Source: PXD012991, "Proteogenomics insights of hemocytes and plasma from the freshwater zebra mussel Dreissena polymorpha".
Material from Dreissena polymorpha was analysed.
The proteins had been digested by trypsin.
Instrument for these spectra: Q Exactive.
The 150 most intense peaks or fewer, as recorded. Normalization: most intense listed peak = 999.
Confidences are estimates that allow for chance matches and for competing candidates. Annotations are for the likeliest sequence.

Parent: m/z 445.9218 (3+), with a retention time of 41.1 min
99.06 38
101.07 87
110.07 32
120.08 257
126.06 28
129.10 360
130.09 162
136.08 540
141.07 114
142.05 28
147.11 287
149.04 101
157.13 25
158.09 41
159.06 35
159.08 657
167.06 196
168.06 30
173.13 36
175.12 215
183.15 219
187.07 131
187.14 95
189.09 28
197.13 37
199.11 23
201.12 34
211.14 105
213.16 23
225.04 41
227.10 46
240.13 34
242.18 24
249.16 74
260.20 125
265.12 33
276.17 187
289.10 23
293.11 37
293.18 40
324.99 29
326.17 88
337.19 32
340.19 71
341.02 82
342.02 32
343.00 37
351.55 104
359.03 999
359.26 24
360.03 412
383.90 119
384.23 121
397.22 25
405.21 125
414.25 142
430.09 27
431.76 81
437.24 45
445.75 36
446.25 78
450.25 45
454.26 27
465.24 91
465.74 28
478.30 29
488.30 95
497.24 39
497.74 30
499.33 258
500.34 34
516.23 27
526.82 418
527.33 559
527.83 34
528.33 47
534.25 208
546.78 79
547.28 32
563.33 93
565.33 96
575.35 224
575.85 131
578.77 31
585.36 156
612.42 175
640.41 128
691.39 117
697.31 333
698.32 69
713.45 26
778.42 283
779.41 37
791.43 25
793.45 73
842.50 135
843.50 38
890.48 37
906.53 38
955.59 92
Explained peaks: 147.11: y1 +K; 260.20: y2 +I; 359.26: y3 +V; 488.30: y4 +E; 585.36: y5 +P; 293.18: y5++; 713.45: y6 +K; 842.50: y7 +E; 955.59: y8 +L; 478.30: y8++; 526.82: y9++ +P; 351.55: y9+++; 575.35: y10++ +P; 383.90: y10+++; 187.07: b2 +DA; 129.10: y1-H2O; 130.09: y1-NH3; 242.18: y2-H2O; 159.08: a2; 326.17: internal PEV; 340.19: internal PLE; 437.24: internal PPLE; 454.26: internal KPEV; 565.33: internal PPLEK; 384.23: y10+++ isotope; 843.50: y7 isotope
Hits:
  DAPPLEKPEVIK | confident
Mods: none | Molecular formula: C61H102N14O19 | Calculated monoisotopic mass: 1334.7446 Da | Precursor mass error: -0.7 ppm | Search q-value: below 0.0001 | Protein match: 40S ribosomal protein S15 (DPMN_107047, A0A9D4QKN1) | Position in protein: 66-77 | Precursor neutral mass: 1334.744 Da | Order not shown by the fragments: D1-A2
Likely co-fragmented peptide: RISGLIYEETR (3+), giving 175.12: y1; 276.17: y2; 405.21: y3; 414.25: b4; 527.33: b5; 534.25: y4; 640.41: b6; 697.31: y5